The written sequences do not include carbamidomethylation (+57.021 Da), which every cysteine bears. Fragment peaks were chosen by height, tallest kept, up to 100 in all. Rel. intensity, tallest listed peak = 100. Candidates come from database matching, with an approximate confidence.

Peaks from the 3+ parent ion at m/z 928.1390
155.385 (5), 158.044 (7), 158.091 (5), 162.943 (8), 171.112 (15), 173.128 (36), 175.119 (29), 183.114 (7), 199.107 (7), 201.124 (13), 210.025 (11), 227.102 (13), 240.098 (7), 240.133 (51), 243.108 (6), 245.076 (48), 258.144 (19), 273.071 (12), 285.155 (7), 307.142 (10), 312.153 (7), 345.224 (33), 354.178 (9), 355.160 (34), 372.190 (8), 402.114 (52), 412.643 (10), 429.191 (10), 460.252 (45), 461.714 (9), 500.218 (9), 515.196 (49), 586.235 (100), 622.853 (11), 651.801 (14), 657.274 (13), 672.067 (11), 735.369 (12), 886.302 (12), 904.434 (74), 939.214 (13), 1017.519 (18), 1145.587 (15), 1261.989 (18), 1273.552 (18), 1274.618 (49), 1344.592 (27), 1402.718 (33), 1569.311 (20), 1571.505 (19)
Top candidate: GISLNPEQWNQLKEQISEIDDAVR (90%)
Mods: none
Mass error: +0.7 ppm
Bonds covered: 10 of 23
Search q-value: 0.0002
Matched peaks: {"175.119": "y1", "345.224": "y3", "460.252": "y4", "904.434": "y8", "1017.519": "y9", "1145.587": "y10", "1274.618": "y11", "1402.718": "y12", "171.112": "b2", "258.144": "b3", "158.091": "y1-NH3", "240.133": "b3-H2O", "355.160": "internal PEQ", "429.191": "internal QWN"}

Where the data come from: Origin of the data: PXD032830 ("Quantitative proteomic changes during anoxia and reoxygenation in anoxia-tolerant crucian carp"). Recorded for this sample: organism: Carassius carassius. The proteins underwent trypsin digestion. What were the spectra measured on? Q Exactive.